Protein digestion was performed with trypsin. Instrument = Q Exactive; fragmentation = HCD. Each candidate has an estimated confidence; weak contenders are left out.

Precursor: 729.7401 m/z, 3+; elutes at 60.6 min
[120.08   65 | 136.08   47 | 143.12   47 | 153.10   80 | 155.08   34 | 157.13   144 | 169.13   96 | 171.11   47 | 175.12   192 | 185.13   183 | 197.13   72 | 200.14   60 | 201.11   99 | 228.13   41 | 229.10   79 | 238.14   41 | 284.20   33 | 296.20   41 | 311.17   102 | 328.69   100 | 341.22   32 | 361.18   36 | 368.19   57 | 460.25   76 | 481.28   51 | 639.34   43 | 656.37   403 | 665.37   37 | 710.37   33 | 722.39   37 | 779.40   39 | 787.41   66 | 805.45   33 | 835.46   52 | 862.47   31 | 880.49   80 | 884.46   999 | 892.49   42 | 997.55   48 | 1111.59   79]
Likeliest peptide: AIVGAGPGSLGPVNLPMPVVADR
Probability correct: 0.99
Modifications: none | Molecular formula: C97H163N27O28S | Mass error: +4.7 ppm | Intensity explained: 86% | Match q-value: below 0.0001
Labelled peaks: 143.12 is LG-CO internal, 155.08 is GP internal, 157.13 is a2+, 169.13 is PV-CO internal, 171.11 is LG internal, 175.12 is y1+, 185.13 is b2+, 197.13 is PV internal, 200.14 is NL-CO internal, 201.11 is PM-CO internal, 228.13 is NL internal, 229.10 is PM internal, 284.20 is b3+, 296.20 is PVV internal, 311.17 is PVN internal, 328.69 is y6++, 341.22 is b4+, 361.18 is y3+, 368.19 is GPVN internal, 460.25 is y4+, 639.34 is y6-NH3+, 656.37 is y6+, 787.41 is y7+, 805.45 is b10-H2O+, 862.47 is b11-H2O+, 880.49 is b11+, 884.46 is y8+, 997.55 is y9+, 1111.59 is y10+